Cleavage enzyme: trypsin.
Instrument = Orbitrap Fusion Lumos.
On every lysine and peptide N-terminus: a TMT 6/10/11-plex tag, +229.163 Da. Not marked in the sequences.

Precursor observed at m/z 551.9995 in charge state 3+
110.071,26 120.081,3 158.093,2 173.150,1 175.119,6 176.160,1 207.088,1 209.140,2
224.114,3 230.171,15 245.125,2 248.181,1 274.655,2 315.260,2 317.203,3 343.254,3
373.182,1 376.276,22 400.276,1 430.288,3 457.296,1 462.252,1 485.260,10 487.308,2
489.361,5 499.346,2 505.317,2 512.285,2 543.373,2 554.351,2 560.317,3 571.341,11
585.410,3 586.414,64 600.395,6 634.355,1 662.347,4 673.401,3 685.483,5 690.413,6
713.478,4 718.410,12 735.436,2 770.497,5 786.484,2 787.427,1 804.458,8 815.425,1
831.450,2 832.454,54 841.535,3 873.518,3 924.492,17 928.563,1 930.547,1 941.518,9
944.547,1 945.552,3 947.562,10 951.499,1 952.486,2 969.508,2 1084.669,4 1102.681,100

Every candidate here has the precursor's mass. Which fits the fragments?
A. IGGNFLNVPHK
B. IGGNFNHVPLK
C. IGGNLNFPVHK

The answer is B. How many b and y ions match? 7 for A, 12 for B and 6 for C.

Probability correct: 99%
Matched peaks: 376.28 = y1, 489.36 = y2, 586.41 = y3, 685.48 = y4, 343.25 = b1, 400.28 = b2, 457.30 = b3, 571.34 = b4, 718.41 = b5, 832.45 = b6, 969.51 = b7, 485.26 = b7++, 815.43 = b6-NH3, 951.50 = b7-H2O, 952.49 = b7-NH3, 315.26 = a1, 690.41 = a5, 804.46 = a6, 941.52 = a7, 110.07 = Imm-H, 120.08 = Imm-F, 230.17 = tag ion